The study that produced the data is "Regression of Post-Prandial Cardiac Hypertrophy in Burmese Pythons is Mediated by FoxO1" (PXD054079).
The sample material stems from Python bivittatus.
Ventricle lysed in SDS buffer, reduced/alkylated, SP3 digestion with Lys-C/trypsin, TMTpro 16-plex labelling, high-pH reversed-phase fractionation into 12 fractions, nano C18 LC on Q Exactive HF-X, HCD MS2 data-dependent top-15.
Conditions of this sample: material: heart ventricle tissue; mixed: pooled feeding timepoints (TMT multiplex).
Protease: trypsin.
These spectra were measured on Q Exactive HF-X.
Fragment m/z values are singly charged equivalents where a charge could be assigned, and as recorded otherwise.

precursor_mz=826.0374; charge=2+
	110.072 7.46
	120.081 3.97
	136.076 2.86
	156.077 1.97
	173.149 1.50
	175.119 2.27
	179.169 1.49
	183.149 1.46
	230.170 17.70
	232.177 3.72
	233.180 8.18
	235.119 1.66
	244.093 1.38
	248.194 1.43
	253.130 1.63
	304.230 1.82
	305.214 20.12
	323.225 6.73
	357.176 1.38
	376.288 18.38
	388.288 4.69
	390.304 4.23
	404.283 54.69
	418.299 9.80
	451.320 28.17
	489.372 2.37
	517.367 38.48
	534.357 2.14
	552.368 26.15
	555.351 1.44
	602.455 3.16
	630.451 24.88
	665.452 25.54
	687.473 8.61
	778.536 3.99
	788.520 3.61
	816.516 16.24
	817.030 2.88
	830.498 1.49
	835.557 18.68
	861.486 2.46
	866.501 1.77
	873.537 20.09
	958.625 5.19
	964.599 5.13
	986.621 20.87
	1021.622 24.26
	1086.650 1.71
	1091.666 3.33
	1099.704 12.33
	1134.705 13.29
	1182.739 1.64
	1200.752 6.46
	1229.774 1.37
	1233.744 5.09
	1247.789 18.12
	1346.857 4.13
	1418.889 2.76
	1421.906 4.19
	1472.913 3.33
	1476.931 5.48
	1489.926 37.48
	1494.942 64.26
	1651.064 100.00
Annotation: 451.320 y1 +K[TMTpro] | 552.368 y2 +T | 665.452 y3 +L | 778.536 y4 +I | 835.557 y5 +G | 964.599 y6 +E | 1021.622 y7 +G | 1134.705 y8 +L | 1247.789 y9 +L | 404.283 b1 +[TMTpro]-V | 517.367 b2 +L | 630.451 b3 +L | 687.473 b4 +G | 816.516 b5 +E | 873.537 b6 +G | 986.621 b7 +I | 1099.704 b8 +L | 1200.752 b9 +T | 534.357 y2-H2O | 1229.774 y9-H2O | 1182.739 b9-H2O | 376.288 a1 | 489.372 a2 | 602.455 a3 | 788.520 a5 | 958.625 a7 | 817.030 prec-H2O++ | 1651.064 prec | 244.093 int GEG | 357.176 int LGEG | 305.214 cleaved tag
Candidate: [TMTpro]-VLLGEGILTK[TMTpro]
Match probability: 99%
Other contenders: n/a
Modified residues: a TMTpro tag on the N-terminus and a TMTpro tag on K10 | Calculated monoisotopic mass: 1650.0577 Da | Precursor error: +1.5 ppm | Share of listed intensity explained: 70% | Cleavages seen: 9 of 9 | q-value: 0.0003 | From protein: Pleckstrin homology domain-containing family F member 1 (PLEKHF1, A0A9F2QXE9) | Organism: Python bivittatus | Order not fixed by the main ion series: none